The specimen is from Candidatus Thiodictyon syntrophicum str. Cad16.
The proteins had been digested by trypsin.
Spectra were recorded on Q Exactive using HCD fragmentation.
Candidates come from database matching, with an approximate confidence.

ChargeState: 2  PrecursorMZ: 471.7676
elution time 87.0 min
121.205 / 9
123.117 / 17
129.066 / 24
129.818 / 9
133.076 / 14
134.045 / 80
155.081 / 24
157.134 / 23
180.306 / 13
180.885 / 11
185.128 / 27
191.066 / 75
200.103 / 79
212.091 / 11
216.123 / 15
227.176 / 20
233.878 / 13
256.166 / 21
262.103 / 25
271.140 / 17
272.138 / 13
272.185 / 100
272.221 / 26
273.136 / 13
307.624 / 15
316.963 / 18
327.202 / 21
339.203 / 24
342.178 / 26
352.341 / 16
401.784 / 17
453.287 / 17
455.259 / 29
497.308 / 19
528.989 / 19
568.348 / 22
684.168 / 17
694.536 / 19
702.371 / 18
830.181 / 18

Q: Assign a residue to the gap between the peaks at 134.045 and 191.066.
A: Taking the difference yields 57.021, in agreement with glycine (G), residue mass 57.021.

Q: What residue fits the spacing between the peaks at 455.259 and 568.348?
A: Subtraction gives 113.089, which matches the residue mass of leucine or isoleucine (L/I) (113.084).

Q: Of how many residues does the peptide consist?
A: 11 amino acid residues.

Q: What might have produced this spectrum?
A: GAAIAALLAGD, probability 99%

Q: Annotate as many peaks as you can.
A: {"134.05": "y1", "200.10": "b3", "191.07": "y2", "455.26": "b6", "262.10": "y3", "129.07": "b2", "568.35": "b7", "327.20": "internal AAIA", "256.17": "internal AAI"}

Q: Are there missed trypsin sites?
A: No.

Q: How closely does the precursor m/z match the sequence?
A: That is an error of +2.6 ppm, since the calculated m/z is 471.7664.